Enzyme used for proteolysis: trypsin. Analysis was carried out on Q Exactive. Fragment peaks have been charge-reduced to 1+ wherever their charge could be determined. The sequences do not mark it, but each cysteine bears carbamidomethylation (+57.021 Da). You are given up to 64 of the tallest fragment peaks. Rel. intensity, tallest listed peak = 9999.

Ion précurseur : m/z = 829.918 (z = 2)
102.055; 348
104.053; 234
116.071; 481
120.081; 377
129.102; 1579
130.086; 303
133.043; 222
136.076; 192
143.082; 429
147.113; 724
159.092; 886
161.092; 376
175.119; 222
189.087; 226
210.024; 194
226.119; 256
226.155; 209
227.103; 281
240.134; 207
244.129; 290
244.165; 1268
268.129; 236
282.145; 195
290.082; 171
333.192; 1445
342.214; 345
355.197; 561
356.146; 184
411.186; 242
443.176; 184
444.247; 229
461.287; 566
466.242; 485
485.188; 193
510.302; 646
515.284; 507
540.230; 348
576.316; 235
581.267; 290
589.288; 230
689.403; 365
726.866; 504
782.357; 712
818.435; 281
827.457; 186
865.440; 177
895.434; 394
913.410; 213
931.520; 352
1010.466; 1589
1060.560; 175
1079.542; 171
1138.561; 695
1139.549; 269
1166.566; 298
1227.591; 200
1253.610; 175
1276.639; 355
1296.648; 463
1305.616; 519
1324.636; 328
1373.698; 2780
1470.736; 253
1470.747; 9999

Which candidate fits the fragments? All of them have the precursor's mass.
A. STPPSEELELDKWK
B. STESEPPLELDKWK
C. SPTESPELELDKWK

Option: A; peptide: STPPSEELELDKWK. b and y ions matched in the spectrum: 12 for A, 9 for B and 9 for C.

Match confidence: 99%
Fragment annotation: y1 +K (147.113) | y2 +W (333.192) | y3 +K (461.287) | y4 +D (576.316) | y5 +L (689.403) | y6 +E (818.435) | y7 +L (931.520) | y8 +E (1060.560) | y10 +SE (1276.639) | y11 +P (1373.698) | y12 +P (1470.747) | b2 +ST (189.087) | y1-H2O (129.102) | y1-NH3 (130.086) | y12-H2O++ (726.866) | b3-H2O (268.129) | a2 (161.092) | internal DK (244.129) | internal PPS (282.145) | internal PPSE (411.186) | internal PSEE (443.176) | internal PPSEE (540.230) | E immonium (102.055) | W immonium (159.092)